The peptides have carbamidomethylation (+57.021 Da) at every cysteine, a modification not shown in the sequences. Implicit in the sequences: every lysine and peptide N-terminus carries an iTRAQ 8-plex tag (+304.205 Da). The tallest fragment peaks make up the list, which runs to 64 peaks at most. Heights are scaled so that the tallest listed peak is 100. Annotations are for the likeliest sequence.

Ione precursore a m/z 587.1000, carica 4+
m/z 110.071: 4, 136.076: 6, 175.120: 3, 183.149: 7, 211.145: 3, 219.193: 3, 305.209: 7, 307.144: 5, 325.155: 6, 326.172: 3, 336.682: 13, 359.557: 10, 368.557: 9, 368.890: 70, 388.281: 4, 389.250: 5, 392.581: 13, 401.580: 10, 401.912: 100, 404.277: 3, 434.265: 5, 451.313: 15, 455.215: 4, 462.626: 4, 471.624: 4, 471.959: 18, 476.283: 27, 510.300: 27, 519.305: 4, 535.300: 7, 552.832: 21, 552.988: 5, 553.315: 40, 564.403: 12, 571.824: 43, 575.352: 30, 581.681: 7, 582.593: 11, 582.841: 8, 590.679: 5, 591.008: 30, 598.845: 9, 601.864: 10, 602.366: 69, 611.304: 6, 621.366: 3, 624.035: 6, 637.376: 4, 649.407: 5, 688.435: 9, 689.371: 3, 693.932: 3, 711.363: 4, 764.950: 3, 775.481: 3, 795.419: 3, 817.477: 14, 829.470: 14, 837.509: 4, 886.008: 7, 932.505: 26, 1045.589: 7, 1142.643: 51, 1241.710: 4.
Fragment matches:
175.120	y1
389.250	y3
476.283	y4
575.352	y5
688.435	y6
817.477	y7
932.505	y8
1045.589	y9
1142.643	y10
571.824	y10++
1241.710	y11
621.366	y11++
837.509	y12++
535.300	b2
336.682	b3++
552.832	b4++
368.890	b4+++
602.366	b5++
401.912	b5+++
434.265	b6+++
471.959	b7+++
764.950	b8++
510.300	b8+++
829.470	b9++
553.315	b9+++
886.008	b10++
591.008	b10+++
624.035	b11+++
582.593	p-H2O++++
582.841	p-NH3++++
183.149	PI-CO internal
211.145	PI internal
326.172	PID internal
455.215	PIDE internal
110.071	imm. H
Sequences that fit:
  TEHKVPIDELVSTLR (confidence 99%)
Chemical formula: C90[13C]14H177N27[15N]2O31; Mass error: +5.7 ppm; Explained intensity: 79%; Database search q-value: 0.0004; Protein match: Histidine--tRNA ligase, cytoplasmic (PTTT1_LOCUS33023, A0A8J9T006); Protein's organism: Phaeodactylum tricornutum; Precursor neutral mass: 2344.371 Da

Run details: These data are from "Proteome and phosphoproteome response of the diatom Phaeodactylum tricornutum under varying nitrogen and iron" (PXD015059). organism=Phaeodactylum tricornutum. Sample conditions: material: cells. Digestion protease: trypsin. The measurements were made on LTQ Orbitrap Velos.